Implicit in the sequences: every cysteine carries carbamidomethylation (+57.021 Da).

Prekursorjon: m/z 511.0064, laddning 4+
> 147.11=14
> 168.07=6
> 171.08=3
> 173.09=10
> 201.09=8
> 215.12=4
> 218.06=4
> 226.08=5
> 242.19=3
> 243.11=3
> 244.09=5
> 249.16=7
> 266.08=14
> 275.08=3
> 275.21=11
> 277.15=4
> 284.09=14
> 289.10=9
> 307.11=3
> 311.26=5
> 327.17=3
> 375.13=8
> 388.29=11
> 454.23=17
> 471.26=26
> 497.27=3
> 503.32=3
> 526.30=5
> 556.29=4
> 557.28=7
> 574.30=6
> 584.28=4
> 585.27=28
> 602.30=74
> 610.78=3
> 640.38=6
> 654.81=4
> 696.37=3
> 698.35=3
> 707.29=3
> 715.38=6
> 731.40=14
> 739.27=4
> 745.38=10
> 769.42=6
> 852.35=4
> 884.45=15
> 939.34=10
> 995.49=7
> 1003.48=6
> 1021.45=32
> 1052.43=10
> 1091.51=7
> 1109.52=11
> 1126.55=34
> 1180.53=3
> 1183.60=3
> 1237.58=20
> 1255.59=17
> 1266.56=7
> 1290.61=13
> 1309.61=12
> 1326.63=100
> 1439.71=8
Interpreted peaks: 147.11 is y(1)+, 275.21 is y(2)+, 388.29 is y(3)+, 503.32 is y(4)+, 640.38 is y(5)+, 769.42 is y(6)+, 884.45 is y(7)+, 1126.55 is y(9)+, 1255.59 is y(10)+, 1326.63 is y(11)+, 1439.71 is y(12)+, 471.26 is b(4)+, 602.30 is b(5)+, 715.38 is b(6)+, 995.49 is y(8)-NH3+, 1109.52 is y(9)-NH3+, 1237.58 is y(10)-H2O+, 1309.61 is y(11)-NH3+, 654.81 is y(11)-H2O++, 454.23 is b(4)-NH3+, 584.28 is b(5)-H2O+, 585.27 is b(5)-NH3+, 698.35 is b(6)-NH3+, 574.30 is a(5)+, 173.09 is AE-CO internal, 201.09 is AE internal, 226.08 is EN-H2O internal, 242.19 is IK internal, 243.11 is NQ internal, 244.09 is EN internal, 375.13 is ENM internal
Interpretation: KVENMIAENQDEHDIKK, high, 99%
PTMs: none
Molecular formula: C85H141N25O31S
Precursor mass error: +0.9 ppm
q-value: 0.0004
From protein: Tubulin-specific chaperone A (NEMVEDRAFT_v1g184658, A7S1Y3)
Residues the ladder does not order: K1-N4, N9-Q10

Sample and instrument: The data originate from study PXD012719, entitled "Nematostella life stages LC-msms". Source organism: Nematostella vectensis. Proteolysis: trypsin. Analysis was carried out on Q Exactive. The peak lists were processed by MaxQuant, which moves fragments of known charge to their 1+ m/z.